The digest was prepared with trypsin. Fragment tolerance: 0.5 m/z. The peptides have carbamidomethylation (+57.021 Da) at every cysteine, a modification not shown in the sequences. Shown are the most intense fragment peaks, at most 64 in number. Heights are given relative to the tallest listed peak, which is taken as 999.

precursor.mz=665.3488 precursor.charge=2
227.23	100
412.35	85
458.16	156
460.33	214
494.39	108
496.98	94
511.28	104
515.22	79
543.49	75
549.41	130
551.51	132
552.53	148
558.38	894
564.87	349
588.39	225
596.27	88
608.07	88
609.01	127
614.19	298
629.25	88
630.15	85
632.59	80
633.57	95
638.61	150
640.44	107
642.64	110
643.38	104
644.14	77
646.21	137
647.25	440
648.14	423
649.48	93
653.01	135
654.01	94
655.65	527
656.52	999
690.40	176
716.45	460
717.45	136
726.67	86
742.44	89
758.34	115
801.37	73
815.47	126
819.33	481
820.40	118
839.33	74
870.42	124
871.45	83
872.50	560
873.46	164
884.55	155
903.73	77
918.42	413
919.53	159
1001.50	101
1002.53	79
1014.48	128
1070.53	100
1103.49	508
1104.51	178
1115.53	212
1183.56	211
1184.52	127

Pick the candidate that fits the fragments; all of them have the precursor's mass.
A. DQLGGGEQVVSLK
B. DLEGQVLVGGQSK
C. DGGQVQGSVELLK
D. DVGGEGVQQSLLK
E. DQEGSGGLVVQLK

DVGGEGVQQSLLK, listed as D.

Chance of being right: 90%
Interpreted peaks: 458.16: b5 | 460.33: y4 | 515.22: b6 | 558.38: y11++ | 588.39: y5 | 596.27: b7-H2O | 608.07: y12++ | 614.19: b7 | 656.52: precursor-H2O++ | 716.45: y6 | 717.45: y6 isotope | 742.44: b8 | 815.47: y7 | 870.42: b9 | 871.45: b9 isotope | 872.50: y8 | 873.46: y8 isotope | 1001.50: y9 | 1002.53: y9 isotope | 1070.53: b11 | 1115.53: y11 | 1183.56: b12 | 1184.52: b12 isotope